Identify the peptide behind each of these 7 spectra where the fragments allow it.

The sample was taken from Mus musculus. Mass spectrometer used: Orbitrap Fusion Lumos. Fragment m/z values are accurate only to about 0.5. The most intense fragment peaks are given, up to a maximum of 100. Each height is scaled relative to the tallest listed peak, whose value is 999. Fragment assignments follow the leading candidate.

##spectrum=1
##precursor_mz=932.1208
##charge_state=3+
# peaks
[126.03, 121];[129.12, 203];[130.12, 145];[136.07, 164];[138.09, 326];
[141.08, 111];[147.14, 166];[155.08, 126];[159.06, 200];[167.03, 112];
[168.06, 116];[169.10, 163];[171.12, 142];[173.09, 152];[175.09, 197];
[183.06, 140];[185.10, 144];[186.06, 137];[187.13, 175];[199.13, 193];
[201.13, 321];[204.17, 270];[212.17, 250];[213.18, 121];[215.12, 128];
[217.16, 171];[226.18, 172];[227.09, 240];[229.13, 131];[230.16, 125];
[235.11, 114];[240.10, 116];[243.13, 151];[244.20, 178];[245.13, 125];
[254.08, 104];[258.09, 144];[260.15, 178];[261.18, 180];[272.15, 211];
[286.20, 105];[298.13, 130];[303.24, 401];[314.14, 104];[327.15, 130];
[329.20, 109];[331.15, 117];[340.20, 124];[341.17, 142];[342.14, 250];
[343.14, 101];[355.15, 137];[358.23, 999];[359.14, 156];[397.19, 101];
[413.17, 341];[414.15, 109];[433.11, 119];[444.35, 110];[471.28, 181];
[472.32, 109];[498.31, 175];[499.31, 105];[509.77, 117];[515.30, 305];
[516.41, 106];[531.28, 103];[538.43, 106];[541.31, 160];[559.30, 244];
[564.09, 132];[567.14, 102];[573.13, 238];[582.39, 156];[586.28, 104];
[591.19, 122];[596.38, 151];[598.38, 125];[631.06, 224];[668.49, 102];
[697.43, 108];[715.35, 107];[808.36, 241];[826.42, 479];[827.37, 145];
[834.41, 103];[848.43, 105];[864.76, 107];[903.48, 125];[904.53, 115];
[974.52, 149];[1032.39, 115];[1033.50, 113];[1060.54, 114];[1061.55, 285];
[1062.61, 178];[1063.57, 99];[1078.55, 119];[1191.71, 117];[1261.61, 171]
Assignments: 147.14 = y1, 261.18 = y2, 358.23 = y3, 471.28 = y4, 586.28 = y5, 715.35 = y6, 903.48 = y8, 974.52 = y9, 1061.55 = y10, 229.13 = b2, 559.30 = b5, 1078.55 = b10, 596.38 = b11^2, 129.12 = y1-18, 243.13 = y2-18, 244.20 = y2-17, 340.20 = y3-18, 341.17 = y3-17, 298.13 = b3-18, 541.31 = b5-18, 826.42 = b8-98, 1261.61 = b12-17, 201.13 = a2, 359.14 = y3 M+1, 827.37 = b8-98 M+1, 1062.61 = y10 M+1
Best hit: EVSSRPST[+79.9663]PGLSVVSGISATSEDIPNK (fair); or EVSSRPS[+79.9663]TPGLSVVSGISATSEDIPNK (speculative)
Too few site-determining ions to place the modification firmly.

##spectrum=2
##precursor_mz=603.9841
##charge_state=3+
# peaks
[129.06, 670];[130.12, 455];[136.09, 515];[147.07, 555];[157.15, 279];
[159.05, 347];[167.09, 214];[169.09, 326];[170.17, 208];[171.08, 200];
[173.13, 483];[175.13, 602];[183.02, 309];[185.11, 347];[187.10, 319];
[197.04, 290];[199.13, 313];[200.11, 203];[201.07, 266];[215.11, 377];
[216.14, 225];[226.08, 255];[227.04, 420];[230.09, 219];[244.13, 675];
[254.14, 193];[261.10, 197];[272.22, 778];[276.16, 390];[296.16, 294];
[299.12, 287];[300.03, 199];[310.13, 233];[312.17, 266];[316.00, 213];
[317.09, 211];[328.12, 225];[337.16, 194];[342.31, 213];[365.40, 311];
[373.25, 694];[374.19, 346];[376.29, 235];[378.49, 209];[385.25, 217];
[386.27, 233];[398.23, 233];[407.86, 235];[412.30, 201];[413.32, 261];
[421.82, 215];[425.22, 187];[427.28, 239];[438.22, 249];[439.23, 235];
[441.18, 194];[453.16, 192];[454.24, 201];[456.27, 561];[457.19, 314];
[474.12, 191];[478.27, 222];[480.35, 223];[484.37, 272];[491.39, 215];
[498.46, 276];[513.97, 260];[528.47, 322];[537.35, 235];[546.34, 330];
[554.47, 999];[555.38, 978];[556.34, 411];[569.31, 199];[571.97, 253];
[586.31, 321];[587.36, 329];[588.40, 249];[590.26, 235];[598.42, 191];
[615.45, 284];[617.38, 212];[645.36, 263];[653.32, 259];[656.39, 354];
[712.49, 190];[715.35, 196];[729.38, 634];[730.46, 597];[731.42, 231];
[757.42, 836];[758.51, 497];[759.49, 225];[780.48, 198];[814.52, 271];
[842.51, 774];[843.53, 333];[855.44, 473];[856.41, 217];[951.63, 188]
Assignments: 147.07 = y1, 456.27 = b4, 656.39 = b6, 757.42 = b7, 386.27 = y4-98, 615.45 = y6-98, 729.38 = y7-98, 337.16 = b3-18, 438.22 = b4-18, 537.35 = b5-18, 758.51 = b7 M+1
Best hit: KEPTVTTILNTQS[+79.9663]IGK (fair); or KEPTVTTILNT[+79.9663]QSIGK (speculative)
Too few site-determining ions to place the modification firmly.

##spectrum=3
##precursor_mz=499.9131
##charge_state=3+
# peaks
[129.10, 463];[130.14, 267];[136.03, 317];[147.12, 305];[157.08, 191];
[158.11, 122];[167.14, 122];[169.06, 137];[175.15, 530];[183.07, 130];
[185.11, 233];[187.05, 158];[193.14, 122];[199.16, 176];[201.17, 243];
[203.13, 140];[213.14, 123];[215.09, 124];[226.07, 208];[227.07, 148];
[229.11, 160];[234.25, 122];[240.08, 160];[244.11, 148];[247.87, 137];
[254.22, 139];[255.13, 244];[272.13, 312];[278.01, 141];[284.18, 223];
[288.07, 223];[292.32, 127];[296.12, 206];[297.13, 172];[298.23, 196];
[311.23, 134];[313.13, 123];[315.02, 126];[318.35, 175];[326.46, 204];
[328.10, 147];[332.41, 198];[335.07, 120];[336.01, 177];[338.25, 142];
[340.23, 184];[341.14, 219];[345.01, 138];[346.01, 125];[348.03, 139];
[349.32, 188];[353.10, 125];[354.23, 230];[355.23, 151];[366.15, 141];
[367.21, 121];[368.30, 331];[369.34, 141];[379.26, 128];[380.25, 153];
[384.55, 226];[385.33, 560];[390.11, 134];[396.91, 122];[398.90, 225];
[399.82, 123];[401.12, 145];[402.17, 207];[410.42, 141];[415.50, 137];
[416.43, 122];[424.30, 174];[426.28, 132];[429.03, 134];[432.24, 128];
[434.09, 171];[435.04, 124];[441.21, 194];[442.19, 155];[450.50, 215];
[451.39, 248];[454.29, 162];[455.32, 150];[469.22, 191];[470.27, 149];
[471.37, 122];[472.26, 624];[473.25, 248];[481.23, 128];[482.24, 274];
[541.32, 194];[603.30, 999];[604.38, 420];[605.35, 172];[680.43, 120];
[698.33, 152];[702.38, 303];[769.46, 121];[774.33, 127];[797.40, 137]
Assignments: 175.15 = y1, 385.33 = y3, 472.26 = y4, 603.30 = y5, 702.38 = y6, 157.08 = y1-18, 454.29 = y4-18, 469.22 = b4-18, 698.33 = b7-98, 797.40 = b8-98, 129.10 = a1, 354.23 = b3-18 or b6-18^2, 473.25 = y4 M+1, 604.38 = y5 M+1
Best hit: RKSDAS[+79.9663]AVMSPLR (fair); or RKS[+79.9663]DASAVMSPLR (speculative)
Too few site-determining ions to place the modification firmly.

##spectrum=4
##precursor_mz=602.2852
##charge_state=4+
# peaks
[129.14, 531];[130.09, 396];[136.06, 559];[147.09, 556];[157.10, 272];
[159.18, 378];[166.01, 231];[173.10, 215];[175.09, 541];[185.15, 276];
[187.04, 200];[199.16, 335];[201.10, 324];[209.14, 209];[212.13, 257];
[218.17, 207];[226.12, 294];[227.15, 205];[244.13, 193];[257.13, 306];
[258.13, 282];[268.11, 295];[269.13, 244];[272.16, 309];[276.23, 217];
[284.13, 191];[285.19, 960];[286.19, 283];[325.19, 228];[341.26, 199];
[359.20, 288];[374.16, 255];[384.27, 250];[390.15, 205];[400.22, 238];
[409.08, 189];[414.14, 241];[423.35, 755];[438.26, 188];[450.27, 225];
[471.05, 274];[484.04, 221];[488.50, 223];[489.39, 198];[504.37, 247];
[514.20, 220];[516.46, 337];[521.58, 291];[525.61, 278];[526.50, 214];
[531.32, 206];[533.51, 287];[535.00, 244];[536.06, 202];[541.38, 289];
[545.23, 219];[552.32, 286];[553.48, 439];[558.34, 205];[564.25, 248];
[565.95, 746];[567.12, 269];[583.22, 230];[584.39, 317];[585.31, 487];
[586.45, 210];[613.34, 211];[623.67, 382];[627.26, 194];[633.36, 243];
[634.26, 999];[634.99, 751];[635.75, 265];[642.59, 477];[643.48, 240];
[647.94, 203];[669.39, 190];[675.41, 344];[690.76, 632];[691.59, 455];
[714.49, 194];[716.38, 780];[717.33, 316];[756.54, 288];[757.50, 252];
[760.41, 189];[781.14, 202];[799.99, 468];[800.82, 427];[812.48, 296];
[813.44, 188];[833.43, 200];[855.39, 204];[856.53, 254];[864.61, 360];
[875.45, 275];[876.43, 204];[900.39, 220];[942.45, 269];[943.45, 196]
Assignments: 175.09 = y1, 400.22 = y3, 875.45 = y8, 516.46 = y9^2, 565.95 = y10^2, 634.26 = y11^2, 690.76 = y12^2, 756.54 = y13^2, 799.99 = y14^2, 864.61 = y15^2, 384.27 = b3, 760.41 = y7-18, 257.13 = a2, 285.19 = b2 or y2-18, 423.35 = y11^3 or b4-18, 136.06 = immonium Y
Best hit: FHVGS[+79.9663]AESMLHVRPGGYTPQR (good)

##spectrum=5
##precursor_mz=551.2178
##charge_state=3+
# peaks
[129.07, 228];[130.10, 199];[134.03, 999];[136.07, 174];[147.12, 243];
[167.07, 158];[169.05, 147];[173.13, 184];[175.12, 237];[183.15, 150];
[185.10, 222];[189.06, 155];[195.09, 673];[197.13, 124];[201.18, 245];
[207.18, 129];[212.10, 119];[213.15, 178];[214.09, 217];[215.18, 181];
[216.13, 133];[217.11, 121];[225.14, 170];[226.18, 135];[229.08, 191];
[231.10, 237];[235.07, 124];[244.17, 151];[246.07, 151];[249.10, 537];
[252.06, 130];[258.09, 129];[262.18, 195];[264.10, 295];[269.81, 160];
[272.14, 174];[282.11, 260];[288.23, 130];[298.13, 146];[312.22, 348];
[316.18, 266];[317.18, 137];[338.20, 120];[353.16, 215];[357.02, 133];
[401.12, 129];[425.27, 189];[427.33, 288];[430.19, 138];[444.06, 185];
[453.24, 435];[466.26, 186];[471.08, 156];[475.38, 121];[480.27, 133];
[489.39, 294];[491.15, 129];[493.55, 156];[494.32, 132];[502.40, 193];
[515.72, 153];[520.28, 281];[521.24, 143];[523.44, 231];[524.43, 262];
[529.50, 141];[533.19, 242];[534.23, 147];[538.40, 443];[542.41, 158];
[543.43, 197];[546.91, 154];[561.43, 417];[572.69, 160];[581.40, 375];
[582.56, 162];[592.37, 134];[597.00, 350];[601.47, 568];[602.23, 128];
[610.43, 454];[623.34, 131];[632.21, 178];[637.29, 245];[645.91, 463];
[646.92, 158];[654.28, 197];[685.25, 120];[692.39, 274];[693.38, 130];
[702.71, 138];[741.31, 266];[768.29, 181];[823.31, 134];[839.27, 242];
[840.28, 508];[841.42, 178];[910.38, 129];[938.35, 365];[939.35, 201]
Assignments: 134.03 = y1, 249.10 = y2, 195.09 = b2, 654.28 = b5, 768.29 = b6, 839.27 = b7, 938.35 = b8, 538.40 = b9^2, 610.43 = b11^2, 264.10 = b3-98, 840.28 = b8-98, 489.39 = b9-98^2, 561.43 = b11-98^2, 601.47 = b11-18^2, 597.00 = b12-98^2, 167.07 = a2, 645.91 = y12^2 or b12^2, 136.07 = immonium Y, 841.42 = b8-98 M+1, 939.35 = b8 M+1
Best hit: HGS[+79.9663]YENAVHSGALDD (fair); or HGSY[+79.9663]ENAVHSGALDD (speculative)
Too few site-determining ions to place the modification firmly.

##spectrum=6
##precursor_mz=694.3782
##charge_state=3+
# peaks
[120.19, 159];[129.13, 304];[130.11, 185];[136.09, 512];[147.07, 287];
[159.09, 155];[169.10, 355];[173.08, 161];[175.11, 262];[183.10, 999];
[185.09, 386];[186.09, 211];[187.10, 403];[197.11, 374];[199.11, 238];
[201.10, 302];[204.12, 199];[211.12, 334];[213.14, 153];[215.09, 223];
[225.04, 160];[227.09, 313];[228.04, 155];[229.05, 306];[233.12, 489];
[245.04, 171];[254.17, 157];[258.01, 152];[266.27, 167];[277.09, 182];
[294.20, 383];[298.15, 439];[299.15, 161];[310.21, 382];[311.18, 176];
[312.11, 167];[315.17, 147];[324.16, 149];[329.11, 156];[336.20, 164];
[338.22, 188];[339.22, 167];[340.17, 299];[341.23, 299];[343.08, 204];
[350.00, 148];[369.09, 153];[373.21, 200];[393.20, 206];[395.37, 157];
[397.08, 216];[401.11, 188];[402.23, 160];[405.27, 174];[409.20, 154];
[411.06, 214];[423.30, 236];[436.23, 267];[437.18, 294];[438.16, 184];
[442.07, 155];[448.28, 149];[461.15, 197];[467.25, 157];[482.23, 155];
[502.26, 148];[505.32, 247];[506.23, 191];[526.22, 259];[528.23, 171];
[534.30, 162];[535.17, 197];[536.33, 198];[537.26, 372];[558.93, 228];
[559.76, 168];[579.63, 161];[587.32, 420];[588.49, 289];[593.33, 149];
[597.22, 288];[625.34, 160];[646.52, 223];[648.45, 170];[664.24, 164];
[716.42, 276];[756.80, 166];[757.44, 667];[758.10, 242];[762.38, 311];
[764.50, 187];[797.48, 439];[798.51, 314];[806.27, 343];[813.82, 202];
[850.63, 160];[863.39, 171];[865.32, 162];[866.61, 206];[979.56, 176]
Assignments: no assignments
Best hit: no confident match

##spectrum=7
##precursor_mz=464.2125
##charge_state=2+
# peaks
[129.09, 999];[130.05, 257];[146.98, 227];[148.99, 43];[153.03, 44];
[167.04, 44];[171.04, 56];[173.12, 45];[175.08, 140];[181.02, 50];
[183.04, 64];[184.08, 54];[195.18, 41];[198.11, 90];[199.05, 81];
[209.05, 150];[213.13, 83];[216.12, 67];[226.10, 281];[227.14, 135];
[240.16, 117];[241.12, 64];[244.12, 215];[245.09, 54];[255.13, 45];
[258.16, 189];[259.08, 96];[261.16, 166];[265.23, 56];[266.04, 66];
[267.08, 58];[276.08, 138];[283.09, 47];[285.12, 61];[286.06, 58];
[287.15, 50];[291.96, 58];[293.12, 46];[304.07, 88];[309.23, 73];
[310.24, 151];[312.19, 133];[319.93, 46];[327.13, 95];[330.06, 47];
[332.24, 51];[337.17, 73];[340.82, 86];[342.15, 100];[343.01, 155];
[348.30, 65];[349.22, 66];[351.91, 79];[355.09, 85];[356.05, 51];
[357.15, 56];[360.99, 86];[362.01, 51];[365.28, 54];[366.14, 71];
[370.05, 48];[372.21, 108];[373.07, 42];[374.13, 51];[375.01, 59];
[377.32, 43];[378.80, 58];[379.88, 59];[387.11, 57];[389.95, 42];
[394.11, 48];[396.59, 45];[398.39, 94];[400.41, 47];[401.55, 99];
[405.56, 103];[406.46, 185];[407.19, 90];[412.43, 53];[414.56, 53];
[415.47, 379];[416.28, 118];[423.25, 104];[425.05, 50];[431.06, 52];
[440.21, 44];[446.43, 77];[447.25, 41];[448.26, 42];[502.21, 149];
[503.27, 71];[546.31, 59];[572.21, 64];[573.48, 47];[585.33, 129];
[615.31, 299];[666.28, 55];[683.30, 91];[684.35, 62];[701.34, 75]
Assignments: 146.98 = y1, 244.12 = y2, 258.16 = b2, 129.09 = y1-18, 226.10 = y2-18, 572.21 = y6-98, 701.34 = y7-98, 240.16 = b2-18, 342.15 = b3-17, 666.28 = b6-18, 683.30 = b7-98, 415.47 = prec-98^2
Best hit: KETS[+79.9663]SAPK (tentative); or KET[+79.9663]SSAPK (tentative); or KETSS[+79.9663]APK (speculative)
Too few site-determining ions to place the modification firmly.